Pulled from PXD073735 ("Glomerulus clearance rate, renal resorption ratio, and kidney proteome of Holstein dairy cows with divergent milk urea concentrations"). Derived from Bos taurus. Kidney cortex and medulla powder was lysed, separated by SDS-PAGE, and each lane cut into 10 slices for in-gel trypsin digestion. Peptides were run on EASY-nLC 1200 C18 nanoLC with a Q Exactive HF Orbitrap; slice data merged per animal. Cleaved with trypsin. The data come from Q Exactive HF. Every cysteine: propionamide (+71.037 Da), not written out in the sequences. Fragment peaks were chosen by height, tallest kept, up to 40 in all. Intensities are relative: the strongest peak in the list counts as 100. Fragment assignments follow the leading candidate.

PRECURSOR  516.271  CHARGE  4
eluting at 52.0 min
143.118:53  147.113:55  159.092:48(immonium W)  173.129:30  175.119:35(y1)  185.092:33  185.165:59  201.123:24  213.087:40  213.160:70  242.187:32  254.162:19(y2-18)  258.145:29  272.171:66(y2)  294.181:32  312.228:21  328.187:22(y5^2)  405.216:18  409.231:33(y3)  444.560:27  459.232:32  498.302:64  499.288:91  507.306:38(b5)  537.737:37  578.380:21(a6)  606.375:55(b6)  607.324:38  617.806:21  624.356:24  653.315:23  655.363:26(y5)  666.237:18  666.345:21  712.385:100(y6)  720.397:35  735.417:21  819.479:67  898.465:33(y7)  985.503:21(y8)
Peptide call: VPRPGVLDNESWGFVHPR
Posterior probability: 99%
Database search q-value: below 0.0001
From protein: Reticulophagy regulator family member 3 (RETREG3, E1BBW7)
Taxon: Bos taurus